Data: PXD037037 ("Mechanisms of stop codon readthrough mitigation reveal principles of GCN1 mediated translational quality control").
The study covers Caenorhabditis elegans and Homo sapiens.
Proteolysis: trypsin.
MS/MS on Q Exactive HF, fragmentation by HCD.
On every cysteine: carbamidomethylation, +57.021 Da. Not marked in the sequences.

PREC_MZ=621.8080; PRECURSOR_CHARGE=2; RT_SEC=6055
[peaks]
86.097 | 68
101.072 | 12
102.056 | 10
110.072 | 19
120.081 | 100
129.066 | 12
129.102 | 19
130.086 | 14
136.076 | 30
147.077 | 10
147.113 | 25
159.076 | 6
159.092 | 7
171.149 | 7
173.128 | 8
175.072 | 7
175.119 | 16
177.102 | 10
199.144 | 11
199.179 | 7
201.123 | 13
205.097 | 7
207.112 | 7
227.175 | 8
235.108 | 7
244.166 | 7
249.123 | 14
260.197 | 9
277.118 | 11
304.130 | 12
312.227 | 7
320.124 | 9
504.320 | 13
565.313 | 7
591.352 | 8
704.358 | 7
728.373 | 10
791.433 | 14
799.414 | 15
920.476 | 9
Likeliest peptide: SSFEAESPFLK selected as M+1 90%; else GASDLAYYLNR 5%
Different peptides fit this precursor.
PTMs: none
Chemical formula: C57H84N12O19
Bond coverage: 7 of 10
Neutral mass: 1241.601 Da (M+1 peak)
Annotation (first sequence): imm(L/I) (86.097); imm(E) (102.056); imm(F) (120.081); y1-H2O (129.102); y1-NH3 (130.086); a2 (147.077); y1 (147.113); b2 (175.072); internal SF-CO (207.112); internal SF (235.108); internal FE-CO (249.123); y2 (260.197); internal FE (277.118); b3-H2O (304.130); y4 (504.320); y5 (591.352); y7 (791.433); y8 (920.476)